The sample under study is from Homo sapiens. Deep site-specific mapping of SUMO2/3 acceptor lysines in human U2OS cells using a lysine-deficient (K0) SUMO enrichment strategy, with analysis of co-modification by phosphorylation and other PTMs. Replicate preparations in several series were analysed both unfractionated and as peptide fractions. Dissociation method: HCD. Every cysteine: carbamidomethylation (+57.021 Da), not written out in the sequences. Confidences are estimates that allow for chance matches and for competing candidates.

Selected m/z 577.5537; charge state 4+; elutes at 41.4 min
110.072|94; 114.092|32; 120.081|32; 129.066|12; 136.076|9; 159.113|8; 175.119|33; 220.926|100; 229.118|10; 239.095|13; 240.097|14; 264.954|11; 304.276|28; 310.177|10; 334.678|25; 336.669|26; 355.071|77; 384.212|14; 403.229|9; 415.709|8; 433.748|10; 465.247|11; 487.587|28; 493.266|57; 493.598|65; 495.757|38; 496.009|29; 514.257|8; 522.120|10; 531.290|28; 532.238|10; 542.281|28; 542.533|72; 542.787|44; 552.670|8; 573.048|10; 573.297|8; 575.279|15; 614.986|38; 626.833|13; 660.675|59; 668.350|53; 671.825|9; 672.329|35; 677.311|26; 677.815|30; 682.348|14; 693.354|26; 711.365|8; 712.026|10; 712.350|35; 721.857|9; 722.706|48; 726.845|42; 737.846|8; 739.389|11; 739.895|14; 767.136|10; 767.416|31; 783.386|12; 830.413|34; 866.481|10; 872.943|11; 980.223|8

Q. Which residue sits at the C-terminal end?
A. R (arginine).

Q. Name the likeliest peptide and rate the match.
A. (+42.01)-VSVHVEHPQEASVVVHQVER - confident, 99%

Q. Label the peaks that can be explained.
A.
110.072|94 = imm(H); 114.092|32 = a1; 120.081|32 = unassigned; 129.066|12 = unassigned; 136.076|9 = unassigned; 159.113|8 = unassigned; 175.119|33 = y1; 220.926|100 = unassigned; 229.118|10 = b2; 239.095|13 = unassigned; 240.097|14 = unassigned; 264.954|11 = unassigned; 304.276|28 = unassigned; 310.177|10 = b3-H2O; 334.678|25 = y5^2; 336.669|26 = unassigned; 355.071|77 = unassigned; 384.212|14 = y6^2; 403.229|9 = y3; 415.709|8 = b7^2; 433.748|10 = y7^2; 465.247|11 = b4; 487.587|28 = unassigned; 493.266|57 = y13^3; 493.598|65 = y13^3 13C; 495.757|38 = y17^4; 496.009|29 = y17^4 13C; 514.257|8 = b14^3; 522.120|10 = unassigned; 531.290|28 = y4; 532.238|10 = unassigned; 542.281|28 = y19^4; 542.533|72 = y19^4 13C; 542.787|44 = y19^4 13C2; 552.670|8 = unassigned; 573.048|10 = parent-H2O^4; 573.297|8 = parent-NH3^4; 575.279|15 = unassigned; 614.986|38 = y16^3; 626.833|13 = y11^2; 660.675|59 = y17^3; 668.350|53 = y5; 671.825|9 = b12^2; 672.329|35 = unassigned; 677.311|26 = unassigned; 677.815|30 = unassigned; 682.348|14 = y12-NH3^2; 693.354|26 = b6; 711.365|8 = unassigned; 712.026|10 = unassigned; 712.350|35 = b13-H2O^2; 721.857|9 = unassigned; 722.706|48 = y19^3; 726.845|42 = unassigned; 737.846|8 = unassigned; 739.389|11 = y13^2; 739.895|14 = y13^2 13C; 767.136|10 = unassigned; 767.416|31 = y6; 783.386|12 = unassigned; 830.413|34 = b7; 866.481|10 = y7; 872.943|11 = unassigned; 980.223|8 = unassigned